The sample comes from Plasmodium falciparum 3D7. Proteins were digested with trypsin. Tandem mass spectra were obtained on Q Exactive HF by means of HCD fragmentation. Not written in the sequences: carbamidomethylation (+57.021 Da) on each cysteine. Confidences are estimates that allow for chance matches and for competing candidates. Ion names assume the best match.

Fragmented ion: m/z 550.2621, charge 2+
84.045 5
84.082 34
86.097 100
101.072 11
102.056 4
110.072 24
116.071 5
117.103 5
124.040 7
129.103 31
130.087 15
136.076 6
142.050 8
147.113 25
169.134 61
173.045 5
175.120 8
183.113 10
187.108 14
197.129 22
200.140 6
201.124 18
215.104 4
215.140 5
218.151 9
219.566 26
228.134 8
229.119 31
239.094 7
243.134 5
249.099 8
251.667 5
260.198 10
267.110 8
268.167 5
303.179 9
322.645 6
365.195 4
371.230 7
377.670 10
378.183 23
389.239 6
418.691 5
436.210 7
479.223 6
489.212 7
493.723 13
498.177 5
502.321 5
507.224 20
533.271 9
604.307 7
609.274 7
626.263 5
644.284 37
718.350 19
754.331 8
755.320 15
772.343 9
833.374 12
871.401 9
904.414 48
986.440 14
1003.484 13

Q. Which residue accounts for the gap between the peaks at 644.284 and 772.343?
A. The difference is 128.059, which corresponds to glutamine (Q), residue mass 128.059.

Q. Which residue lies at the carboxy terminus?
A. Residue: lysine (K).

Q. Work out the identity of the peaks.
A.
y1	147.113
y2	218.151
y3	378.183
y4	507.224
y5	644.284
y5++	322.645
y6	772.343
y7++	436.210
y8	986.440
y8++	493.723
b2	229.119
y1-H2O	129.103
y1-NH3	130.087
y2-H2O	200.140
y4-H2O	489.212
y6-H2O	754.331
y6-NH3	755.320
y6-H2O++	377.670
a2	201.124
int DV-CO	187.108
int DV	215.104
int VQ	228.134
int HE-H2O	249.099
int HE	267.110
int VQH	365.195
int HECA	498.177
immonium E-H2O	84.045
immonium K-NH3	84.082
immonium L/I	86.097
immonium Q	101.072
immonium E	102.056
immonium H	110.072

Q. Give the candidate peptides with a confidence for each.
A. IDVQHECAK
ID confidence: almost certain, 99%

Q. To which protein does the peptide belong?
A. T-complex protein 1 subunit epsilon (PF3D7_0320300, O97282), residues 76 to 84.

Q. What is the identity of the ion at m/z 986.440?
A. You are looking at y8 at m/z 986.440, which corresponds to the last 8 residues (DVQHECAK), charge 1+.